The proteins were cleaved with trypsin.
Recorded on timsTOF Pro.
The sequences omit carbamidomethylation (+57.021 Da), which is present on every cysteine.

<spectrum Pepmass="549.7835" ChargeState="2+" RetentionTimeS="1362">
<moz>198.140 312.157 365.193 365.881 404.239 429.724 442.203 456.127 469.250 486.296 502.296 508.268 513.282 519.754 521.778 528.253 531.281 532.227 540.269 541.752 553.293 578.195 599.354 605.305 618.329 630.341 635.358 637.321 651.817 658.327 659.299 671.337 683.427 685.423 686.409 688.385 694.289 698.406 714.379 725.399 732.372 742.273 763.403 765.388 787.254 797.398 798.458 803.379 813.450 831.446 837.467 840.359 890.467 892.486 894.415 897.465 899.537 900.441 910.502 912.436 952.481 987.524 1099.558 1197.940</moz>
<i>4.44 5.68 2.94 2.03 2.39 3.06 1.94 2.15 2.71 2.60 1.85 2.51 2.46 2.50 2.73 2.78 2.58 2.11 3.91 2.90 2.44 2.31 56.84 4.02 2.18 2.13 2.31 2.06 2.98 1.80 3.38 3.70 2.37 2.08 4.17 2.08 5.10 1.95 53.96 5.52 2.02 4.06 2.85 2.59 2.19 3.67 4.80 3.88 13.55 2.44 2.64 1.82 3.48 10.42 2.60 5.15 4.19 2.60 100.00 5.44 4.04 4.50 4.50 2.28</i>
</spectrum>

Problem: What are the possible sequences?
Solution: GMPVDPVEVR - confident

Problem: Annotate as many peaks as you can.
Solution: 910.502 (y8), 599.354 (y5), 714.379 (y6), 813.450 (y7), 892.486 (y8-H2O), 312.157 (internal PVD), 637.321 (internal PVDPVE), 502.296 (y4)

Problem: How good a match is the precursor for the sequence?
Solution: The m/z calculates to 549.7842, so the error is -1.3 ppm.

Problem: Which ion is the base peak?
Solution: The identity of the m/z 910.502 peak is y8: the last 8 residues (PVDPVEVR), charge 1+.

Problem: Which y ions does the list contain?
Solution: y4, y5, y6, y7 and y8.